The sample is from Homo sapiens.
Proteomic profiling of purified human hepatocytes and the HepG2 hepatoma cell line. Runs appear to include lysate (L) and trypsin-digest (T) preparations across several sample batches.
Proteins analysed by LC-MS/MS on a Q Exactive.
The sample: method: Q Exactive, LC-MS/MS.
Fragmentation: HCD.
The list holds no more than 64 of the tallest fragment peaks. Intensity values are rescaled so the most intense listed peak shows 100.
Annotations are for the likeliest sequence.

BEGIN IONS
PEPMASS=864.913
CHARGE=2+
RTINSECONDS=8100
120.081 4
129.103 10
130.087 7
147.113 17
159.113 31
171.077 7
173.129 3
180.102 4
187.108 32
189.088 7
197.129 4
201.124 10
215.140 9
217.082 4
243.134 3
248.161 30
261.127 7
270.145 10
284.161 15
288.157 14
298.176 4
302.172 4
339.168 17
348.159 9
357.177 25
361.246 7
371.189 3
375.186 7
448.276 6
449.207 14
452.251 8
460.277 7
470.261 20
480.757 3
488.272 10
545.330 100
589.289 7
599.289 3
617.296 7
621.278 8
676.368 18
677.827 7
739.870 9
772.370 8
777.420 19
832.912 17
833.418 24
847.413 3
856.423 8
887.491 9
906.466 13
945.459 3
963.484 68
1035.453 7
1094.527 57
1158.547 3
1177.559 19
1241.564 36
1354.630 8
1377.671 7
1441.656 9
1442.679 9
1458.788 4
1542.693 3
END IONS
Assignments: 129.103 is y1-H2O | 130.087 is y1-NH3 | 147.113 is y1 | 159.113 is a2 | 171.077 is int TS-H2O | 173.129 is int VT-CO | 187.108 is b2 | 189.088 is int TS | 197.129 is int IT-H2O | 201.124 is int VT | 215.140 is int IT | 248.161 is y2 | 261.127 is int LM[+15.9949] | 270.145 is b3-H2O | 284.161 is int TSL-H2O | 288.157 is b3 | 298.176 is int PSI | 302.172 is int TSL | 348.159 is int SLM[+15.9949] | 357.177 is b4-H2O | 361.246 is y3 | 375.186 is b4 | 448.276 is y4 | 449.207 is int TSLM[+15.9949] | 460.277 is a5 | 470.261 is b5-H2O | 488.272 is b5 | 545.330 is y5 | 617.296 is b6-H2O | 621.278 is y11 2+ | 676.368 is y6 | 677.827 is y12 2+ | 777.420 is y7 | 832.912 is parent-CH4SO 2+ | 833.418 is parent-CH4SO 2+ iso1 | 906.466 is y8 | 945.459 is y9-H2O | 963.484 is y9 | 1035.453 is b10-H2O | 1094.527 is y10 | 1177.559 is y11-CH4SO | 1241.564 is y11 | 1354.630 is y12 | 1377.671 is y13-CH4SO | 1441.656 is y13 | 1542.693 is y14
Proposed peptide: SVTSLM[+15.9949]MGETMPSITK (0.99)
Calculated monoisotopic mass: 1727.8144 Da
Matched intensity: 88%
Bond coverage: 14 of 15
Source protein: Methylmalonate-semialdehyde/malonate-semialdehyde dehydrogenase [acylating], mitochondrial (ALDH6A1, Q02252)
Position in protein: 150-165
Observed mass: 1727.811 Da
Order not shown by the fragments: S1-V2